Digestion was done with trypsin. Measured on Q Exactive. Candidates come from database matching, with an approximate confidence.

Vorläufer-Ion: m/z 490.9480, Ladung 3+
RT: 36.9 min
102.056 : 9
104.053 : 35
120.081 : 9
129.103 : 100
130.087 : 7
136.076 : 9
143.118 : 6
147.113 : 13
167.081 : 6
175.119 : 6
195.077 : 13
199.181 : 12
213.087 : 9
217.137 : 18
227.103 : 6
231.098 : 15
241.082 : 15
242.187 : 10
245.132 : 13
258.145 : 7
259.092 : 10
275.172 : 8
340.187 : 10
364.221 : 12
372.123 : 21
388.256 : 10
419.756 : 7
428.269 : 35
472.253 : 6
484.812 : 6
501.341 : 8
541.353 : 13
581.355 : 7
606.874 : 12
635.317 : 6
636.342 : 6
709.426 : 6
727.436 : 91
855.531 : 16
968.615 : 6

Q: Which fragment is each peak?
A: y1 at 147.11 | y2 at 275.17 | y3 at 388.26 | y4 at 501.34 | y6 at 727.44 | y6++ at 364.22 | y7 at 855.53 | y7++ at 428.27 | y8 at 968.62 | y8++ at 484.81 | y9++ at 541.35 | y10++ at 606.87 | b2 at 259.09 | y1-H2O at 129.10 | y1-NH3 at 130.09 | y2-NH3 at 258.15 | y6-H2O at 709.43 | y7-NH3++ at 419.76 | b2-H2O at 241.08 | b3-H2O at 372.12 | a1 at 102.06 | a2 at 231.10 | int ML-CO at 217.14 | int PE at 227.10 | int IK at 242.19 | int ML at 245.13 | int PEI at 340.19 | imm. M at 104.05

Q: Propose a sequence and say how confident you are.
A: EEMLIKPEILQK
Reliability: very high, 99%

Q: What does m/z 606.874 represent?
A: For m/z 606.874, the assignment is y10++: the last 10 residues (MLIKPEILQK), charge 2+.

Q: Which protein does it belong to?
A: Transcription termination factor Rho (rho, A0A081V4G5, Burkholderia cepacia), residues 368 to 379; it is shared, with other genes numbering 1.

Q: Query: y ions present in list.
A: y1, y2, y3, y4, y6, y7, y8, y9 and y10.